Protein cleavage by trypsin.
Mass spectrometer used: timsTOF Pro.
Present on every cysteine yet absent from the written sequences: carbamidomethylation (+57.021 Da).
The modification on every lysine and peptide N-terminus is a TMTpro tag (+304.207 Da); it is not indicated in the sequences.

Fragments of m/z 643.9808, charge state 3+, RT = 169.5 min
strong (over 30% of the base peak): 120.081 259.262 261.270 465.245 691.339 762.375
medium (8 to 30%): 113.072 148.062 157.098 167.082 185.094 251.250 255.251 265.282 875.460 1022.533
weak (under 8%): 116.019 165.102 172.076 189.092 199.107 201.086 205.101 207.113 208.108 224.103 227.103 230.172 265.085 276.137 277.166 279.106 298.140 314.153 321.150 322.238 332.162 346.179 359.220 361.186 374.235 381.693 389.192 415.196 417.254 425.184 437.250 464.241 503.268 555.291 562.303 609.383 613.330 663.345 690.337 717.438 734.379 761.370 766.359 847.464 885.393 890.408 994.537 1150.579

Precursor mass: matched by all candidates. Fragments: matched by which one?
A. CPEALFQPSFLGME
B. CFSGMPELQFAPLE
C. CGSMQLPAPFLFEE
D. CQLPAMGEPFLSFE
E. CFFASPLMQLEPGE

Pick A, CPEALFQPSFLGME.

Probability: 0.99
Peaks accounted for: 120.08 imm F, 148.06 y1, 157.10 internal-PS-CO, 167.08 internal-PS-H2O, 185.09 internal-PS, 199.11 internal-PE-CO, 201.09 internal-EA, 227.10 internal-PE, 279.11 y2, 298.14 internal-PEA, 332.16 internal-PSF, 437.25 a1, 465.25 b1, 562.30 b2, 663.35 a3, 691.34 b3, 734.38 a4, 762.38 b4, 847.46 a5, 875.46 b5, 890.41 y8-H2O, 994.54 a6, 1022.53 b6, 1150.58 b7